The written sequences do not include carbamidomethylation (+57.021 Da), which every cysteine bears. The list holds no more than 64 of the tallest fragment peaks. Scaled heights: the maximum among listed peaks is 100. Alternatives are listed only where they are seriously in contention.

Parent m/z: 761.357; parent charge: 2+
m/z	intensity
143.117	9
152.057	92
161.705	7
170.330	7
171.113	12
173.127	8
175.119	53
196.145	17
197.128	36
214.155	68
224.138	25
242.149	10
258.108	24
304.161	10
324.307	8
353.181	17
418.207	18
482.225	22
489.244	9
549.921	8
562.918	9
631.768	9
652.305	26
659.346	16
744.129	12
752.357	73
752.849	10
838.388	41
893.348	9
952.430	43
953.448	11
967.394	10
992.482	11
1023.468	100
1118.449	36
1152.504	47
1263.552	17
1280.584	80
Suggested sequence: QLQEANWYANER
Confidence: 0.99
Mods: none; Formula: C66H96N20O22; Intensity explained: 68%; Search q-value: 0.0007; From protein: AMPK1_CBM domain-containing protein (CELE_F46H5.7, H2L049); Position in protein: 324-335; Measured neutral mass: 1520.699 Da; Termini: one end was not made by the enzyme
Ion assignments: 175.119 y1, 214.155 a2, 224.138 b2-18, 242.149 b2, 258.108 int QE, 304.161 y2, 353.181 b3-17, 418.207 y3, 482.225 b4-17, 489.244 y4, 652.305 y5, 752.357 prec-18^2, 752.849 prec-17^2, 838.388 y6, 952.430 y7, 1023.468 y8, 1152.504 y9, 1263.552 y10-17, 1280.584 y10

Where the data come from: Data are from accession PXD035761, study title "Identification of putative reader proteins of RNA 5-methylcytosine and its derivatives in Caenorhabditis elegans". Sample source (organism): Caenorhabditis elegans. Recorded for this sample: material: whole worm lysate, RNA bait pulldown; time: gravid adult; medium: NGM plates with E. coli HB101. Enzymatic digestion was performed using trypsin. Data acquired on Q Exactive. Where isotope peaks gave a fragment's charge, it was converted to its singly charged m/z.